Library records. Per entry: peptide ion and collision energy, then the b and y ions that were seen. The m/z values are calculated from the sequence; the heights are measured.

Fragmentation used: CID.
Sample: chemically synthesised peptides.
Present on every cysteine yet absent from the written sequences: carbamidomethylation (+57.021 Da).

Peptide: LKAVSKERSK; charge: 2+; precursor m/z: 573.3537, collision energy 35
234.1448 4 y2
242.1863 21 b2
313.2234 12 b3
314.2130 4 b6++
367.7114 11 y6++
390.2459 16 y3
412.2918 14 b4
452.7642 81 y8++
456.7849 14 b8++
500.3009 60 b9++
516.8116 46 y9++
519.2885 40 y4
627.4188 18 b6
647.3835 18 y5
734.4155 89 y6
756.4614 9 b7
833.4839 47 y7
904.5211 100 y8
912.5625 11 b8
999.5945 12 b9

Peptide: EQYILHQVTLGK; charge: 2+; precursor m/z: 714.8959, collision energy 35
258.1085 14 b2
317.2183 7 y3
418.2660 21 y4
421.1718 14 b3
517.3344 21 y5
534.2559 14 b4
586.3453 50 y10++
641.8431 14 b11++
645.3930 36 y6
647.3399 14 b5
650.3746 21 y11++
782.4519 93 y7
784.3988 21 b6
895.5359 100 y8
912.4574 14 b7
1008.6201 36 y9
1011.5258 21 b8
1112.5735 7 b9
1171.6833 29 y10
1225.6576 14 b10
1282.6790 14 b11

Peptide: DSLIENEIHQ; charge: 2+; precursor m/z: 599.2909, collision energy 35
203.0663 2 b2
284.1353 15 y2
316.1503 26 b3
397.2194 14 y3
429.2344 30 b4
441.7194 5 y7++
498.2614 17 y8++
526.2620 15 y4
541.7775 5 y9++
558.2770 15 b5
640.3049 31 y5
672.3199 5 b6
769.3475 100 y6
801.3625 7 b7
882.4316 44 y7
914.4465 10 b8
995.5156 4 y8
1051.5055 10 b9

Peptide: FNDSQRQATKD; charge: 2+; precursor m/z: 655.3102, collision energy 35
262.1397 22 y2
359.6957 3 y6++
363.1874 8 y3
377.1456 12 b3
434.2245 6 y4
464.1776 3 b4
467.2411 40 y8++
474.2201 4 b8++
524.7545 30 y9++
562.2831 11 y5
581.7760 18 y10++
588.7914 34 b10++
592.2361 7 b5
718.3842 6 y6
748.3373 14 b6
846.4428 4 y7
876.3959 14 b7
933.4749 17 y8
947.4330 67 b8
1048.4806 100 b9

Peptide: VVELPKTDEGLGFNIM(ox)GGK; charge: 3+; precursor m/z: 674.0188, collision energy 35
199.1441 2 b2
261.1557 2 y3
328.1867 3 b3
391.6969 2 y7++
408.1911 3 y4
420.2076 3 y8++
441.2708 4 b4
441.7502 1 b8++
476.7497 2 y9++
505.2604 2 y10++
521.2752 3 y5
534.7822 2 b10++
538.3235 2 b5
591.3243 7 b11++
619.8350 7 b12++
635.3181 12 y6
693.3692 2 b13++
741.8665 4 y14++
750.3907 4 b14++
782.3865 8 y7
790.3929 9 y15++
806.9327 7 b15++
839.4080 22 y8
846.9349 4 y16++
880.4504 100 b16++
882.4931 2 b8
908.9611 1 b17++
911.4562 30 y17++
937.4719 5 b18++
960.9904 1 y18++
1009.5135 3 y10
1011.5357 2 b9
1068.5571 6 b10
1181.6412 3 b11
1238.6627 2 b12